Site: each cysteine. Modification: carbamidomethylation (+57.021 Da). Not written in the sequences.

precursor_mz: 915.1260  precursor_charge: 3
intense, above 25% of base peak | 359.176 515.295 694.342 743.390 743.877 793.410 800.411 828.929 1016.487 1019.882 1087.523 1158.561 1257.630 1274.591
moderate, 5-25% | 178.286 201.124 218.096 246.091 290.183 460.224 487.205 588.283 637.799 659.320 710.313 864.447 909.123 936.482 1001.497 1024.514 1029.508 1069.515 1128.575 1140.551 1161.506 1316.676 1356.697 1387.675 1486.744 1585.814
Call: NMITGAAQMDGAILVVAATDGPMPQTR[+14.0157] (85%) or other (15%)
PTMs: methylation on R27
Molecular formula: C115H195N33O38S3
Calculated monoisotopic mass: 2742.3503 Da
Mass error: +2.1 ppm
Explained intensity: 66%
Backbone bonds with an ion: 16 of 26
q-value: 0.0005
Protein match: Elongation factor Tu (tufA, P0A6N3)
Protein positions: 91-117
Taxon: Escherichia coli
Observed mass: 2742.356 Da
Order taken from the database: N1-M2, G5-A6, Q8-A12, T19-D20, P22-M23, P24-Q25, T26-R27
Assignments: y2 290.18, y4 515.30, y6 743.39, y7 800.41, y9 1016.49, y10 1087.52, y11 1158.56, y12 1257.63, y13 1356.70, b2 246.09, b3 359.18, b4 460.22, b6 588.28, b7 659.32, b12 1161.51, b13 1274.59, b14 1387.68, b15 1486.74, b16 1585.81, y10-H2O 1069.52, y11-H2O 1140.55, a2 218.10, precursor-H2O^3 909.12

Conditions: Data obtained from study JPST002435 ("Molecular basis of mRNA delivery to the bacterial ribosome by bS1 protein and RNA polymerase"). organism=Escherichia coli. Experimental condition: fraction: peptide SEC fraction 6. The proteins had been digested by trypsin. Acquired on Orbitrap Fusion Lumos with HCD.